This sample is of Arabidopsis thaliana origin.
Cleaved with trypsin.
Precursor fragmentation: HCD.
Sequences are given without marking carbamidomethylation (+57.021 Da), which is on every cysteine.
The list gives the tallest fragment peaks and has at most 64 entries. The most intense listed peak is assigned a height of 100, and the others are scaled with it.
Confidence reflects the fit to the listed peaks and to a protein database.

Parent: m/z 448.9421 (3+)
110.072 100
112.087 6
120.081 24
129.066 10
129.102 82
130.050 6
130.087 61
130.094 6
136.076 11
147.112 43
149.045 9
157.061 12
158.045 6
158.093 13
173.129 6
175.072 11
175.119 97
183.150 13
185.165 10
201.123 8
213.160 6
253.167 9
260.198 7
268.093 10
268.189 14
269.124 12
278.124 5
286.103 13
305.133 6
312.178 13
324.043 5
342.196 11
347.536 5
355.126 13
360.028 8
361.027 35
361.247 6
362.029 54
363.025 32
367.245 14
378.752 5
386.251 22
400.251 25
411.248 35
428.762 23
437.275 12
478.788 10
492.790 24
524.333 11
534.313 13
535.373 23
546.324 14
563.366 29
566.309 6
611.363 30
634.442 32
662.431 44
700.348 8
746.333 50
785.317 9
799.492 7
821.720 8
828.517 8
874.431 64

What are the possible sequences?
PLRPVVHGQTLK
Conf.: very high, 99%
Other candidates: n/a

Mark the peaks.
110.072 = H immonium, 112.087 = R-NH3 immonium, 129.102 = y1-H2O, 130.087 = y1-NH3, 147.112 = y1, 175.119 = b3-H2O++, 183.150 = a2, 260.198 = y2, 342.196 = y6++, 361.247 = y3, 367.245 = b3, 400.251 = b7++, 428.762 = b8++, 492.790 = b9++, 534.313 = b10-H2O++, 535.373 = a5, 546.324 = y5, 563.366 = b5, 634.442 = a6, 662.431 = b6, 799.492 = b7

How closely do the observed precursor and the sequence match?
The error is +0.5 ppm, given a calculated m/z of 448.9419.

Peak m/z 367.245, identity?
Assignment for m/z 367.245: b3, i.e. the first 3 residues (PLR), charge 1+.

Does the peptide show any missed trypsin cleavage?
None present.

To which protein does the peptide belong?
Large ribosomal subunit protein eL13z (RPL13B, P41127), residues 52 to 63 (other genes whose proteins hold it: 6).